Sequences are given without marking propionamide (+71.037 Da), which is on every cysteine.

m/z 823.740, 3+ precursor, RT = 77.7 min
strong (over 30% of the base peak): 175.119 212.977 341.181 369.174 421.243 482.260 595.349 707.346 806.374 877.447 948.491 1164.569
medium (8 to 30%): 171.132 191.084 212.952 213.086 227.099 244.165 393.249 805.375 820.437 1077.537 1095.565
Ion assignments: 175.119 y1, 213.086 b2, 341.181 a4, 369.174 b4, 482.260 b5, 595.349 b6, 707.346 y6, 820.437 y7, 877.447 y8, 948.491 y9, 1077.537 y10, 1164.569 y11
Assignment: [-17.0265]-QTGVLLYQAYGQSEAGISCGTLR
Match confidence: very strong
Not ruled out: nothing close
PTMs: cyclisation to pyroglutamate on the N-terminus | Elemental formula: C107H169N29O36S | Calculated monoisotopic mass: 2468.2006 Da | Matched intensity: 67% | Backbone bonds with an ion: 11 of 22 | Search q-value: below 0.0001 | From protein: medium-chain acyl-CoA ligase (ACSM1, F1MPP7) | Residues: 358-380 | Taxon: Bos taurus | Observed mass: 2468.198 Da | Residues whose order the peaks leave open: Q1-T2, G3-V4, Y7-Q12, S18-L22

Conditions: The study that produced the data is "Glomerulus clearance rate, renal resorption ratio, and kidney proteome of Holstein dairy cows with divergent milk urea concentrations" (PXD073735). Sample: Bos taurus. Recorded for this sample: strain: German Holstein; material: kidney cortex and medulla; medium: total mixed ration, 15% crude protein. The peptides come from proteins digested with trypsin. Measurements were performed with Q Exactive HF as the instrument.